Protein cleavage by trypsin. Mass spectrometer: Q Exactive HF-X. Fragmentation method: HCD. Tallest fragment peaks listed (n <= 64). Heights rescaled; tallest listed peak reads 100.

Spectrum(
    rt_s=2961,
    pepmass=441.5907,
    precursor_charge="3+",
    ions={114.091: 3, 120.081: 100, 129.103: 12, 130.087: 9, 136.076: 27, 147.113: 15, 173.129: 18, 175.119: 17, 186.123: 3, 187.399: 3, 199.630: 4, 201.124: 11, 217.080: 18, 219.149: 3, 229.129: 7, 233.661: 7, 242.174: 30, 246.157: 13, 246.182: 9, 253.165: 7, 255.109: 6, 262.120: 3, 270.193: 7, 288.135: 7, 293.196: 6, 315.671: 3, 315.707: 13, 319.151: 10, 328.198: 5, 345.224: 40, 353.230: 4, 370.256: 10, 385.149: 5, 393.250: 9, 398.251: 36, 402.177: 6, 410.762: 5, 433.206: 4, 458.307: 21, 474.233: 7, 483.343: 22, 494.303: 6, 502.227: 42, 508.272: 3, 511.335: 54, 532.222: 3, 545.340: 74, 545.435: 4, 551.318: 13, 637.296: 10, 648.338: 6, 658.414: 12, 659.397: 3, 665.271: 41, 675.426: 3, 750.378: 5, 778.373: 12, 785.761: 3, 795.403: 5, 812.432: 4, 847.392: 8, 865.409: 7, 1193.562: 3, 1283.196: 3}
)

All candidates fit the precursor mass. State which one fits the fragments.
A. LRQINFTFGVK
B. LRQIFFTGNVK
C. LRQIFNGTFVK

Answer: C (LRQIFNGTFVK). Count of matched b and y ions: 8 for A, 8 for B and 11 for C.

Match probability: 99%
Fragment ions: immonium F (120.081); y1-H2O (129.103); y1-NH3 (130.087); y1 (147.113); b3^2 (199.630); y2 (246.182); b2-NH3 (253.165); b2 (270.193); a3 (370.256); y3 (393.250); b3 (398.251); a4 (483.343); y4 (494.303); b4 (511.335); y5 (551.318); y6-NH3 (648.338); b5 (658.414); y7-NH3 (795.403); y7 (812.432)
Probably co-isolated: TRDEYLSLVAR (3+, m/z 441.57): y1 (175.119); y2 (246.157); y3 (345.224); y4 (458.307); b4 (502.227); y5 (545.340); b6 (778.373); b7 (865.409)